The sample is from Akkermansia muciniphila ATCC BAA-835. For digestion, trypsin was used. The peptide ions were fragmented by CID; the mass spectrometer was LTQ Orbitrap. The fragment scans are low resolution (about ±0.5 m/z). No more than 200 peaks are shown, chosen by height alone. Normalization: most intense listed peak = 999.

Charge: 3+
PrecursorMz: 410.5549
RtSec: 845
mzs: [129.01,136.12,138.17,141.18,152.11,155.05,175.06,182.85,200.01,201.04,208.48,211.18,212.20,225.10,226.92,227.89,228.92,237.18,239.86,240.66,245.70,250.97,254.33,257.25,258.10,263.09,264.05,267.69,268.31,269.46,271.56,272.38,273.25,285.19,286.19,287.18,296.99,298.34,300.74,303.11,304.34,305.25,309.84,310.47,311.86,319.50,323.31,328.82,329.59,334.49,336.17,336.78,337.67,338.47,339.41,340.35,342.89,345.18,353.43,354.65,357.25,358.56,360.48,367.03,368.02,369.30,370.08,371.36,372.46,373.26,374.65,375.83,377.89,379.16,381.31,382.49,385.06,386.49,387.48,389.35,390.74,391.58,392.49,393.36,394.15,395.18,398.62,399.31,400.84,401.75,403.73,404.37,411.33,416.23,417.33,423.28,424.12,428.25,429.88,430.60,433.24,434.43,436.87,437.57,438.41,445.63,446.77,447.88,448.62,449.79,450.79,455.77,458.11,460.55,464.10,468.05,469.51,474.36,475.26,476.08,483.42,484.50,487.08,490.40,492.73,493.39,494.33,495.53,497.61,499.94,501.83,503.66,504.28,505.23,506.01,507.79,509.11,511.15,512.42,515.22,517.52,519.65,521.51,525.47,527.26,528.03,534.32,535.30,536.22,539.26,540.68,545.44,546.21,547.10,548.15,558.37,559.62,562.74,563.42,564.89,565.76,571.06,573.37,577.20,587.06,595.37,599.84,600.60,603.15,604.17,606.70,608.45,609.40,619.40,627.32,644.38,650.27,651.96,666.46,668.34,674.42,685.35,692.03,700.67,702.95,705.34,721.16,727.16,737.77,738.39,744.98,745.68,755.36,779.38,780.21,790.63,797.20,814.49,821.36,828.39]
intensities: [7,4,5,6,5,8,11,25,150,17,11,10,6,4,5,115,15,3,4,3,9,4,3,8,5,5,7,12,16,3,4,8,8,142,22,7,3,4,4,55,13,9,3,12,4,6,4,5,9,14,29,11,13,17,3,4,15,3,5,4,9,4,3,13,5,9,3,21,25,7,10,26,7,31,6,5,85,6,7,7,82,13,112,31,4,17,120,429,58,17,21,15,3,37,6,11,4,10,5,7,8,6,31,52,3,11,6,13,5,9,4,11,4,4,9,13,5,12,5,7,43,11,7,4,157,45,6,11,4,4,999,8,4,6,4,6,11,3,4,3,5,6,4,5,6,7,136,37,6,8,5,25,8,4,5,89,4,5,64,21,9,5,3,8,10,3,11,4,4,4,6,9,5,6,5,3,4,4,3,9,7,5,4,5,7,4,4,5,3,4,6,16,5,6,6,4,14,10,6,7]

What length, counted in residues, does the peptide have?
Residues: 10.

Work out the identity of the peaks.
y2 +QR 303.11; y3 +L 416.23; y4 +E 545.44; y8++ 501.83; y9++ +L 558.37; b2 +NL 227.89; y2-H2O 285.19; y8-H2O++ 492.73; b7-H2O++ 398.62; a2 200.01; y3 isotope 417.33

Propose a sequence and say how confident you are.
NLEKAEELQR
ID confidence: almost certain
Could also be: none

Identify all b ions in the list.
b2.